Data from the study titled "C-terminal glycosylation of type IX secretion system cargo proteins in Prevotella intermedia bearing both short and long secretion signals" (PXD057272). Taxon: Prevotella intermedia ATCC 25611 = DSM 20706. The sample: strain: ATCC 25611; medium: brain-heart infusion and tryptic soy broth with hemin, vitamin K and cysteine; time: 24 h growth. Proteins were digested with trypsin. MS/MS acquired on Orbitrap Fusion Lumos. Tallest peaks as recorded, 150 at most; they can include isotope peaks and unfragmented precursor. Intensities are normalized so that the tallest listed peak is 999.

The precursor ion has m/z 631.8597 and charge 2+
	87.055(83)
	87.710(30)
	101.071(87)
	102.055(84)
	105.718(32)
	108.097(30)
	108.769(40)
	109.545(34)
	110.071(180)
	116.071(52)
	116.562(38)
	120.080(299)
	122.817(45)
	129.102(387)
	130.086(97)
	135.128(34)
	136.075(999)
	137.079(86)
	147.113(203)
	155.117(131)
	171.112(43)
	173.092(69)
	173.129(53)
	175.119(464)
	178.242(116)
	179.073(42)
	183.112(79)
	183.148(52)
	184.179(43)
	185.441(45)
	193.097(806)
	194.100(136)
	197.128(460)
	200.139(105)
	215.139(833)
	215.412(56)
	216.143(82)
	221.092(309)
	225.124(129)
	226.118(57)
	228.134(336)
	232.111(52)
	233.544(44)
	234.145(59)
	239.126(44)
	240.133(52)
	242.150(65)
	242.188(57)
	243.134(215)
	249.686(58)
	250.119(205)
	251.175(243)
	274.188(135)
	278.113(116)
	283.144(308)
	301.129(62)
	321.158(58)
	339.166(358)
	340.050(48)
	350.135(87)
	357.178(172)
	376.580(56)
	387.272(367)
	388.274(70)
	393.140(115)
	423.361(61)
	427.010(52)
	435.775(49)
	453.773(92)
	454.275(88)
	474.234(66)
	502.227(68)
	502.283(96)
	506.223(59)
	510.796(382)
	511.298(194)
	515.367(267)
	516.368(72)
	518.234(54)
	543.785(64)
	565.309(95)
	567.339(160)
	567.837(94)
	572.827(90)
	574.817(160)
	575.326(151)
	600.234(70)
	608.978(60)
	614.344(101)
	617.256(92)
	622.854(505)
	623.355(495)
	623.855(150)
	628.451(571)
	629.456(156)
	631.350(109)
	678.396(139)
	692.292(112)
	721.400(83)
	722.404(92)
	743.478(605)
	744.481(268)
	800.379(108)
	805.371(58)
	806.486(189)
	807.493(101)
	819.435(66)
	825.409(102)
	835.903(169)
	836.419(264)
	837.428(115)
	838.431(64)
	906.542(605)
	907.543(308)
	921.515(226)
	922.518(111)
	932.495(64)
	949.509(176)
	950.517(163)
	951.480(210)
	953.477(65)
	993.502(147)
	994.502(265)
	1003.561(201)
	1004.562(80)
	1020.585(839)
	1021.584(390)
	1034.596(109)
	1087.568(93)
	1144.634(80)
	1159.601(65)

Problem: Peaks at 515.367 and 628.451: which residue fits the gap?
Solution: Subtraction gives 113.084, which matches the residue mass of leucine or isoleucine (L/I) (113.084).

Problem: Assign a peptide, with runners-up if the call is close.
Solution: ELNYDLKLVR 99%

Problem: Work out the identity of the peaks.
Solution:
136.075,imm. Y
1020.585,y8
215.139,a2
906.542,y7
743.478,y6
628.451,y5
622.854,p-H2O++
623.355,p-H2O++ 13C
175.119,y1
1021.584,y8 13C
510.796,y8++
387.272,y3
339.166,b3-H2O
907.543,y7 13C
744.481,y6 13C
515.367,y4
243.134,b2
250.119,internal NY-CO
1003.561,y8-NH3
511.298,y8++ 13C
357.178,b3
567.339,y9++
629.456,y5 13C
623.855,p-H2O++ 13C2
274.188,y2
225.124,b2-H2O
278.113,internal NY
393.140,internal NYD
502.283,y8-NH3++
567.837,y9++ 13C
453.773,y7++
617.256,b5-H2O
454.275,y7++ 13C
137.079,imm. Y 13C
102.055,a1
87.055,imm. N
216.143,a2 13C
1004.562,y8-NH3 13C
516.368,y4 13C
388.274,y3 13C
502.227,b4-H2O
506.223,internal LNYD
242.188,internal LK
Likely interfering peptide: INIDKLNLYR [z=2] - b2 228.134, y4 565.309, y5 678.396, y6 806.486, y7 921.515, y8 1034.596